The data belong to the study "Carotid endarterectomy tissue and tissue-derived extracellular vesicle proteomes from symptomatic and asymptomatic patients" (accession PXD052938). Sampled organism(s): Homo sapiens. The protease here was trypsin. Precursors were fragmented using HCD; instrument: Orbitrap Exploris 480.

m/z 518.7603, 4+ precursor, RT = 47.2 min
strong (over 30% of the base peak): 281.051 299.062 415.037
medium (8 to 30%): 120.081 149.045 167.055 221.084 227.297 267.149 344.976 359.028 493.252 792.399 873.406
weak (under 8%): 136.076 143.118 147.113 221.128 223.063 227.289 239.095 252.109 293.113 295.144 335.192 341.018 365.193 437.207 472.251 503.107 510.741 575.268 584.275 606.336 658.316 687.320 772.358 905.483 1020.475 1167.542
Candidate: NHLQLEGLFFTNGEHTSK, probability 99%
Calculated mass: 2071.0123 Da | Error: -0.1 ppm | Cleavages seen: 13 of 17 | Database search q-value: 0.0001 | Protein: Apolipoprotein B-100 (APOB, P04114) | Protein positions: 3569-3586 | Observed mass: 2071.012 Da | Order not fixed by the main ion series: N1-H2, E6-G7, G13-E14, T16-S17
Ions assigned:
- y1, 147.113
- y3, 335.192
- y4, 472.251
- y6, 658.316
- y7, 772.358
- y8, 873.406
- y8++, 437.207
- y9, 1020.475
- y9++, 510.741
- y10, 1167.542
- y10++, 584.275
- b2, 252.109
- b3, 365.193
- b4, 493.252
- b5, 606.336
- b7, 792.399
- b8, 905.483
- y10-H2O++, 575.268
- immonium F, 120.081